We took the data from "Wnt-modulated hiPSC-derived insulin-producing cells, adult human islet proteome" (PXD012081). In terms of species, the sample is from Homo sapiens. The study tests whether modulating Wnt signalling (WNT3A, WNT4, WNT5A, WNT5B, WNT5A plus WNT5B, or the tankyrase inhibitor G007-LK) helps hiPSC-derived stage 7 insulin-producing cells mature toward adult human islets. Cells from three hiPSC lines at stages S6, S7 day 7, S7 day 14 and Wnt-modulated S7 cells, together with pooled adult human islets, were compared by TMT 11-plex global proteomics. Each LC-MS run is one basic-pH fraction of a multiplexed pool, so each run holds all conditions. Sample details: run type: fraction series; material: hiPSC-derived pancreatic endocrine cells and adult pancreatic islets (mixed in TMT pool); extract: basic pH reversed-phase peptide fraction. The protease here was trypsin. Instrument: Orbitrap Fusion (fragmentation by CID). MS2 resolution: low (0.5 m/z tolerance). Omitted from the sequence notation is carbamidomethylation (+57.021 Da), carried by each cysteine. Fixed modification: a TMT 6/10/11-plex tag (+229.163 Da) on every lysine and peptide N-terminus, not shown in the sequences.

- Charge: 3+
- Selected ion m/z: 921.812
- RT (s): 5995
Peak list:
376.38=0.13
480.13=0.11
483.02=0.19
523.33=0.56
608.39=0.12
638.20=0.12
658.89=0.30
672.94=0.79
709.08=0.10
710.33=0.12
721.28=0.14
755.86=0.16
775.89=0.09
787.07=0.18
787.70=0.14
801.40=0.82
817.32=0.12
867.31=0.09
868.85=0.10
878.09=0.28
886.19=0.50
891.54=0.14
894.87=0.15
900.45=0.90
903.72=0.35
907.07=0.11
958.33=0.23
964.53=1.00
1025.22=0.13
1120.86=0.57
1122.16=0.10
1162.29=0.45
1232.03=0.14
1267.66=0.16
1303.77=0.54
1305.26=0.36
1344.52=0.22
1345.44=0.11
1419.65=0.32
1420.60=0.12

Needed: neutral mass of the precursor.
Result 2762.414 Da; calc: (m/z − 1.00728) × 3.

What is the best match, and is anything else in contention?
AWNKPCEPCPTPGTADFK
Match confidence: confident, 99%

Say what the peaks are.
964.53 [y7], 900.45 [b11++], 801.40 [b9++], 672.94 [b7++], 1120.86 [b16++], 523.33 [y2], 1162.29 [y9], 903.72 [y14++], 1419.65 [y11], 958.33 [b4], 1344.52 [b7], 483.02 [y7++], 891.54 [b11-H2O++], 721.28 [b8++], 1232.03 [y17++], 376.38 [y1], 1420.60 [y11 isotope], 710.33 [y11++], 638.20 [y3], 608.39 [b6++], 480.13 [b4++], 1345.44 [b7 isotope], 709.08 [y4], 867.31 [y6]

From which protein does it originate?
Fibrillin-2 (FBN2, P35556), residues 1771 to 1788.